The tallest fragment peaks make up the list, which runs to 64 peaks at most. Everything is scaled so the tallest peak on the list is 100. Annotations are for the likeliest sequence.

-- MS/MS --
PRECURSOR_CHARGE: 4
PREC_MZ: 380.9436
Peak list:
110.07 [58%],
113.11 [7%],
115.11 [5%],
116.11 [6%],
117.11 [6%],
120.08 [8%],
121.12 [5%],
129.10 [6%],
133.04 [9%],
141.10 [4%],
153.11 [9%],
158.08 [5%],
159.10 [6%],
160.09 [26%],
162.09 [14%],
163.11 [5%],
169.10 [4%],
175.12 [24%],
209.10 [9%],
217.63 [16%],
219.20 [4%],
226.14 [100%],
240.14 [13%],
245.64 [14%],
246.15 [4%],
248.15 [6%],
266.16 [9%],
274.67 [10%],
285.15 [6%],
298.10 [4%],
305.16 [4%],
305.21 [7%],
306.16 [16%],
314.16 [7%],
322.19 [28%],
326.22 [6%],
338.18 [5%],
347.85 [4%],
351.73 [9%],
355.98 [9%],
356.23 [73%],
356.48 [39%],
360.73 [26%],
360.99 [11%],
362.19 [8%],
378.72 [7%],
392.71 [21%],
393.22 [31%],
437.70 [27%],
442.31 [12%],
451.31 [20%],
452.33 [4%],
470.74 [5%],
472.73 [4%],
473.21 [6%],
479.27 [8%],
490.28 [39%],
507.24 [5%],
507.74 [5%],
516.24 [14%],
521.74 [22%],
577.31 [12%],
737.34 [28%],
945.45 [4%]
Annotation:
175.12  y1
322.19  y2
393.22  y3
490.28  y4
245.64  y4^2+
577.31  y5
737.34  y6
437.70  y7^2+
473.21  y8^2+
521.74  y9^2+
266.16  b2
479.27  b4
240.14  b4^2+
392.71  b7^2+
472.73  b8^2+
516.24  b9^2+
305.16  y2-17
248.15  b2-18
362.19  b3-18
507.24  b9-18^2+
141.10  internal PA-28
169.10  internal PA
209.10  internal AH
306.16  internal PAH
110.07  H immonium
120.08  F immonium
133.04  C(cam) immonium
507.74  b9-18^2+ iso1
Match: HKNVPAHC(+57.02)SPAFR
Estimated confidence: very high
Modifications: carbamidomethylation on C8; Monoisotopic mass: 1519.7467 Da; Error: -0.9 ppm; Share of listed intensity explained: 47%; Bond coverage: 10 of 12; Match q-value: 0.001; Neutral mass: 1519.745 Da; Residues the ladder does not order: H1-K2, N3-V4

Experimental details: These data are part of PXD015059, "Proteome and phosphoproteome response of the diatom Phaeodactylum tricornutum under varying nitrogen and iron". Experimental condition: organism: Phaeodactylum tricornutum; material: cells. The enzyme used for digestion was trypsin. MS/MS acquired on LTQ Orbitrap Velos.